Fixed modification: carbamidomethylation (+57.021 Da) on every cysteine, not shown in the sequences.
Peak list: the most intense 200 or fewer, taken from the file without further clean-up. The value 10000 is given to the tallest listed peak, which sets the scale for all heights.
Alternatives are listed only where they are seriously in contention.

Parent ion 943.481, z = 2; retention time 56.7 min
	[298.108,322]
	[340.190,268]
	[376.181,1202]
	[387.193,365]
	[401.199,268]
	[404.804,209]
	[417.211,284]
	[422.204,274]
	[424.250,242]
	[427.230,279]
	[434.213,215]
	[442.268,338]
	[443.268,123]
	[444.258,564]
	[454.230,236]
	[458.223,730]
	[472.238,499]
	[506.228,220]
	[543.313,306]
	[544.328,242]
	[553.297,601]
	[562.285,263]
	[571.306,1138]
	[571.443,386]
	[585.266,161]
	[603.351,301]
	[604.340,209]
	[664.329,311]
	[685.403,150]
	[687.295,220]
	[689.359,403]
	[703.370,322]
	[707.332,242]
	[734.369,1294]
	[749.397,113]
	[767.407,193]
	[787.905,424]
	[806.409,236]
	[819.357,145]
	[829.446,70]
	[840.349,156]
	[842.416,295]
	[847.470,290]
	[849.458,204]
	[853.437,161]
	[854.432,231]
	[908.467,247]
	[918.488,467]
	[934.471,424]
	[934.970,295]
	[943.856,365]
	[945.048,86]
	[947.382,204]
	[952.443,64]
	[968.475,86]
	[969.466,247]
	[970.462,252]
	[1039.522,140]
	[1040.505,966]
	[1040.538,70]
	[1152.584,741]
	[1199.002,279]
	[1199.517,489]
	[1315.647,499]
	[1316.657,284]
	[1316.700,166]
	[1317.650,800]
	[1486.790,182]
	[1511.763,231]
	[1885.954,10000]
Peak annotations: 376.181 -> y3, 401.199 -> b4, 454.230 -> b5-H2O, 458.223 -> y4-NH3, 472.238 -> b5, 543.313 -> a6, 553.297 -> b6-H2O, 571.306 -> b6, 734.369 -> b7, 829.446 -> b8-H2O, 842.416 -> y15-H2O++, 853.437 -> y7, 918.488 -> b9, 934.471 -> prec-H2O++, 934.970 -> prec-H2O++ 13C, 1152.584 -> y10, 1315.647 -> y11, 1316.657 -> y11 13C, 1885.954 -> prec
Candidates:
1. ALESAVYLADSYKVNDK (confidence 0.99)
Mods: none
Chemical formula: C84H132N20O29
Theoretical neutral mass: 1884.9469 Da
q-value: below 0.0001
Protein: TonB-dependent receptor, plug (Fjoh_1438, A5FJZ8)
Protein positions: 572-588
Order not shown by the fragments: A1-S4, L8-A9, S11-V14, N15-K17

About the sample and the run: Organism: Flavobacterium johnsoniae. Sample details: medium: CYE medium. Digestion enzyme: trypsin. Analysis was carried out on timsTOF Pro.